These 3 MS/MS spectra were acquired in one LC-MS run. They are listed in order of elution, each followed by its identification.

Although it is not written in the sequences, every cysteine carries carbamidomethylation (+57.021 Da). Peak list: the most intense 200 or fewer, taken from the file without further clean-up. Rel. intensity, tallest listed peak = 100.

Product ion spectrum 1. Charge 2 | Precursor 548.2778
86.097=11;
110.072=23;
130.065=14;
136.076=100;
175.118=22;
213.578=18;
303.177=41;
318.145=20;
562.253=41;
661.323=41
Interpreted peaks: 136.076 imm Y | 175.118 y1 | 303.177 y3 | 318.145 b3-H2O | 562.253 y6 | 661.323 y7
ID: ATYVVGSDGAR
Assignment confidence: 90%
Other possibilities: none found
Calculated monoisotopic mass: 1094.5356 Da | Backbone bonds with an ion: 4 of 10 | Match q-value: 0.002

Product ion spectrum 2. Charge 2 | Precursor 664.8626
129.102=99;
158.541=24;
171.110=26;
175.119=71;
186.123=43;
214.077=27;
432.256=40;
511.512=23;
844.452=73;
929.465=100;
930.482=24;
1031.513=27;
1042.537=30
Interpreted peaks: 175.119 y1 | 186.123 b2 | 432.256 y4 | 929.465 y9
ID: GKLTPADVDGTVR
Assignment confidence: 90%
Other possibilities: none found
Calculated monoisotopic mass: 1327.7096 Da | Backbone bonds with an ion: 4 of 12 | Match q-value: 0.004

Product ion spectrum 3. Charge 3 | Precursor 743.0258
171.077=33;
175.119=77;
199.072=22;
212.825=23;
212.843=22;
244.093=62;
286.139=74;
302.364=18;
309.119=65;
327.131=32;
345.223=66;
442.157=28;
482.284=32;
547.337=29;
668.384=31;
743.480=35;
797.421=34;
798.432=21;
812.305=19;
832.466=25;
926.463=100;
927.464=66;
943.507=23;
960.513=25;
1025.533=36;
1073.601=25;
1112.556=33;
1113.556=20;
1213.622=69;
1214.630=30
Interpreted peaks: 175.119 y1 | 199.072 b2-NH3 | 244.093 int. QD | 327.131 b3-NH3 | 345.223 y3 | 442.157 b4-NH3 | 482.284 y4 | 668.384 y6 | 797.421 y7 | 812.305 b8-H2O | 926.463 y8 | 927.464 y8 iso1 | 1025.533 y9 | 1112.556 y10 | 1113.556 y10 iso1 | 1213.622 y11 | 1214.630 y11 iso1
ID: QSQDQAGDLATSVEESVHGIR
Assignment confidence: 90%
Other possibilities: none found
Calculated monoisotopic mass: 2226.0513 Da | Backbone bonds with an ion: 9 of 20 | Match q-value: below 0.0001
Probable second peptide in the scan: DGLQIQGLDKFPR, 2+, precursor 743.91. Ions: 286.139 b3 | 547.337 y4 | 832.466 y7 | 1073.601 y9

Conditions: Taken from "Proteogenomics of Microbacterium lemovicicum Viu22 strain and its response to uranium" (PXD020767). The sample was prepared from Microbacterium sp. LEw-1055. Conditions of this sample: strain: Viu22. Enzyme: trypsin. Run on Q Exactive HF.